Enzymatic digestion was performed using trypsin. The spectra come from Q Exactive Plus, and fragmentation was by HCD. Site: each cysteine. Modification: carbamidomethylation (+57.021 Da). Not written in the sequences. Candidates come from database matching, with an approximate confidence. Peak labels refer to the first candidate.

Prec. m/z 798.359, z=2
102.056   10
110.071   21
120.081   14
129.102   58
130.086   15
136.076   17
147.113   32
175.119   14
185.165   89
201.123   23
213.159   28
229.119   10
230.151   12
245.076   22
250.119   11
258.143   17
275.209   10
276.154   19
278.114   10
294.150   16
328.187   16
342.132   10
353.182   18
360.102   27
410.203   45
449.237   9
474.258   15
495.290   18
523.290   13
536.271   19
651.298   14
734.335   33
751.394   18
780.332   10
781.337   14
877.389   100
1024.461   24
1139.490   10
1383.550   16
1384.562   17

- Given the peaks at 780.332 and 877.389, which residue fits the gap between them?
  For a gap of 97.057, the match is proline (P), with residue mass 97.053.

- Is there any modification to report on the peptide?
  No, none.

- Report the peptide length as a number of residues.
  14 amino acid residues.

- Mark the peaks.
  877.389: y8; 185.165: a2; 129.102: y1-H2O; 147.113: y1; 213.159: b2; 360.102: int(DED); 1024.461: y9; 245.076: int(DE); 536.271: y5; 1384.562: y12 M+1; 258.143: y2-NH3; 1383.550: y12; 328.187: b3; 130.086: y1-NH3; 651.298: y6; 120.081: immonium F; 102.056: immonium E; 780.332: y7; 342.132: int(PED); 1139.490: y10; 449.237: y4

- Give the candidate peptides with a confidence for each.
  LVDEDFPEDSSSQK
Estimated confidence: confident, 99%
Alternatives: none close

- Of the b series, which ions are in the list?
  b2 and b3.